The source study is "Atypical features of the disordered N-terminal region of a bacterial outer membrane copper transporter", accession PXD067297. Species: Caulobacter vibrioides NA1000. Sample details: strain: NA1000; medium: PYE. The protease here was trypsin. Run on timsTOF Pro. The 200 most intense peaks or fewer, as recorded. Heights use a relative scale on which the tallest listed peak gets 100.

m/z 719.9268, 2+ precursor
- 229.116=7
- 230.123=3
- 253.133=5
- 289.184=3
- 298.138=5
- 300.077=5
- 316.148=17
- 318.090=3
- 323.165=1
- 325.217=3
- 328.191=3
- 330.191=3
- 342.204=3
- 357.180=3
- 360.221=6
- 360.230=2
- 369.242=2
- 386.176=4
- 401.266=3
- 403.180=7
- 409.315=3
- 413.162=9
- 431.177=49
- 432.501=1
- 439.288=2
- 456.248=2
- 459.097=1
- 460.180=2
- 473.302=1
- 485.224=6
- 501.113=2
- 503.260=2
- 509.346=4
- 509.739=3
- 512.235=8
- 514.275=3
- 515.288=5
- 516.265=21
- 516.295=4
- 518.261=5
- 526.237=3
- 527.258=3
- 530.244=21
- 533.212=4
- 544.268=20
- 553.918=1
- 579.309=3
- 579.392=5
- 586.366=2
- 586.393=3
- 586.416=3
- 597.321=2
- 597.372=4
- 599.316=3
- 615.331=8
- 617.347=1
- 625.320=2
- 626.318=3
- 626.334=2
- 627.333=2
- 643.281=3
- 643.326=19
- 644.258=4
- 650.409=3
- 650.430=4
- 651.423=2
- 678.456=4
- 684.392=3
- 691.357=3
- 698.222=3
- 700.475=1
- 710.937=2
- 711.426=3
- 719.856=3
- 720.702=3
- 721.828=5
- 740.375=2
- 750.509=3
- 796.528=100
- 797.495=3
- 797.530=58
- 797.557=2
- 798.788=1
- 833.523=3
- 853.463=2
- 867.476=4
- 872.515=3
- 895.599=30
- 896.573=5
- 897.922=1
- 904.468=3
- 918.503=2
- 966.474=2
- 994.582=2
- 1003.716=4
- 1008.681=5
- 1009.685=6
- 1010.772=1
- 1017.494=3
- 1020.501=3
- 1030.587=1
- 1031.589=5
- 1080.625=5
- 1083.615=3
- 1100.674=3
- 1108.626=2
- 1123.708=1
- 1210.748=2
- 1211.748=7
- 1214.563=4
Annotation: b2 at 229.116; y3 at 289.184; b3-H2O at 298.138; b3 at 316.148; y4 at 360.221; a4 at 403.180; b4-H2O at 413.162; b4 at 431.177; y5 at 473.302; a5 at 516.265; b5 at 544.268; y6 at 586.393; y12-NH3^2 at 597.372; a6 at 615.331; b6-H2O at 625.320; b6 at 643.326; p-H2O^2 at 710.937; p-NH3^2 at 711.426; b7 at 740.375; y8 at 796.528; y8+i at 797.530; b8 at 853.463; y9 at 895.599; y10 at 1008.681; y10+i at 1009.685; y11 at 1123.708; y12 at 1210.748
Proposed peptides: {"LDSDIVPILLAAAK": "very strong, 99%"}
Modifications: none
Elemental formula: C66H115N15O20
Calculated mass: 1437.8443 Da
Matched intensity: 59%
Bond coverage: 10 of 13
Taxon: Caulobacter vibrioides